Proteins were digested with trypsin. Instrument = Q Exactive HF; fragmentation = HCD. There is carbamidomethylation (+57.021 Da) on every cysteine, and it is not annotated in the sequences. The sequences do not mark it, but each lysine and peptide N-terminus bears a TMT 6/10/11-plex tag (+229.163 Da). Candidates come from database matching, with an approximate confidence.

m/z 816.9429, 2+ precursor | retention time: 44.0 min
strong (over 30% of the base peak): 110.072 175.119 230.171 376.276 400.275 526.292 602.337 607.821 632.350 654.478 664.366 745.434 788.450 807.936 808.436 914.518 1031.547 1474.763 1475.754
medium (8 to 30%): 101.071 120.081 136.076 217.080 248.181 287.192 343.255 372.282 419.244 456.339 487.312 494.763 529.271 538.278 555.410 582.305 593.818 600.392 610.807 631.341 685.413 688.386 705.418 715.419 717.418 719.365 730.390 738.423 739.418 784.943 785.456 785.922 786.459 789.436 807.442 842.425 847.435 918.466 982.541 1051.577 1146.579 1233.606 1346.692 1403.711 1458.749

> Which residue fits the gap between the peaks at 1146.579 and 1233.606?
The spacing of 87.027 matches serine (S), whose residue mass is 87.032.

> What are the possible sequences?
GISDLAQHYLMR - confident

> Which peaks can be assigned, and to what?
602.337 → b4+
230.171 → tag ion
808.436 → parent-NH3++
1031.547 → y8+
175.119 → y1+
110.072 → imm H
526.292 → b8++
914.518 → b7+
807.936 → parent-H2O++
607.821 → b9++
664.366 → b10++
400.275 → b2+
1233.606 → y10+
287.192 → b1+
786.459 → b6+
372.282 → a2+
918.466 → y7+
715.419 → b5+
1051.577 → b8+
1458.749 → b11+
719.365 → y5+
101.071 → imm Q
487.312 → b3+
136.076 → imm Y
1146.579 → y9+
582.305 → y4+
1346.692 → y11+
847.435 → y6+
419.244 → y3+

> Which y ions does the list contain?
y1, y3, y4, y5, y6, y7, y8, y9, y10 and y11.